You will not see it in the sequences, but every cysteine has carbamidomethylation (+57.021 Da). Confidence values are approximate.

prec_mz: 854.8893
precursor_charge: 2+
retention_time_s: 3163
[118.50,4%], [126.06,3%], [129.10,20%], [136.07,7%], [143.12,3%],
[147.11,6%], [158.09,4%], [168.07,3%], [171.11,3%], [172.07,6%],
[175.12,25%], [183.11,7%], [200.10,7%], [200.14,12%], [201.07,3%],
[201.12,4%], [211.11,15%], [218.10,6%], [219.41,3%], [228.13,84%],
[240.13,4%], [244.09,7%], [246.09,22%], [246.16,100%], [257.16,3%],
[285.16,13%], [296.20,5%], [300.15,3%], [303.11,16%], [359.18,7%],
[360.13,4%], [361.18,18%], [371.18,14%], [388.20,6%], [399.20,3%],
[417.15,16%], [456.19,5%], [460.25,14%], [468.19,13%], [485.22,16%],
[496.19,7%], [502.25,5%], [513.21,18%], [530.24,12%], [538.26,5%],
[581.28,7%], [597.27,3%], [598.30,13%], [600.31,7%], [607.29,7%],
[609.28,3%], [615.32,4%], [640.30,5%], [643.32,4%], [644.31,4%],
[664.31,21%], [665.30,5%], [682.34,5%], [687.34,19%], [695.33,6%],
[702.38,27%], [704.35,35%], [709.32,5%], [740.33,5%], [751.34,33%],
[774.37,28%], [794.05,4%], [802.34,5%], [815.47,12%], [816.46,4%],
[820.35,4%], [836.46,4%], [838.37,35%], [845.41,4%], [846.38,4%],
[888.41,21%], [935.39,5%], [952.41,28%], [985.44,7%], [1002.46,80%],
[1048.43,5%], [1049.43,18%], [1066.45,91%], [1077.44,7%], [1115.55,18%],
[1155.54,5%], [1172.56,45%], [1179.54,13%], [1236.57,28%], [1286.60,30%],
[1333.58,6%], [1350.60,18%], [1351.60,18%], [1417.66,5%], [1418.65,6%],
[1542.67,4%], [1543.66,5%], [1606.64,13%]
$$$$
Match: INMNGINNSSGM[Oxidation]VDAR
Match probability: 0.99
Other possibilities: none
Modifications: oxidation on M12; Theoretical neutral mass: 1707.7669 Da; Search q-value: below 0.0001; Neutral mass: 1707.764 Da; Residues the ladder does not order: I1-N2
Explained peaks:
m/z 246.16: y2
m/z 1066.45: y10
m/z 228.13: b2
m/z 1002.46: y10-CH4SO
m/z 1172.56: y12-CH4SO
m/z 838.37: y8
m/z 751.34: y7
m/z 1286.60: y13-CH4SO
m/z 774.37: y8-CH4SO
m/z 1236.57: y12
m/z 952.41: y9
m/z 175.12: y1
m/z 246.09: internal NM
m/z 888.41: y9-CH4SO
m/z 664.31: y6
m/z 687.34: y7-CH4SO
m/z 361.18: y3
m/z 1115.55: y11-CH4SO
m/z 513.21: b5-NH3
m/z 1049.43: y10-NH3
m/z 1351.60: y13 iso1
m/z 1350.60: y13
m/z 417.15: internal NMNG
m/z 303.11: internal MNG
m/z 211.11: b2-NH3
m/z 460.25: y4
m/z 468.19: y9-NH3^2
m/z 1179.54: y11
m/z 285.16: internal NGI
m/z 200.14: a2
m/z 530.24: b5
m/z 600.31: y6-CH4SO
m/z 359.18: b3
m/z 607.29: y5
m/z 1333.58: y13-NH3
m/z 172.07: internal NG
m/z 218.10: internal NM-CO
m/z 935.39: y9-NH3
m/z 740.33: b7-NH3
m/z 456.19: b4-NH3
m/z 820.35: y8-H2O
m/z 643.32: b6
m/z 615.32: a6
m/z 846.38: parent-NH3^2
m/z 360.13: internal NMN
m/z 158.09: y1-NH3
m/z 399.20: internal NGIN
m/z 143.12: internal GI-CO
m/z 171.11: internal GI

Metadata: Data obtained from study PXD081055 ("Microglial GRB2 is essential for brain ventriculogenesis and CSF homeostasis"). The analysed material came from Mus musculus. Sample conditions: material: whole brain; genotype: wild type (Grb2 fl/fl control). Cleavage enzyme: trypsin. The peptide ions were fragmented by HCD; the mass spectrometer was Q Exactive Plus.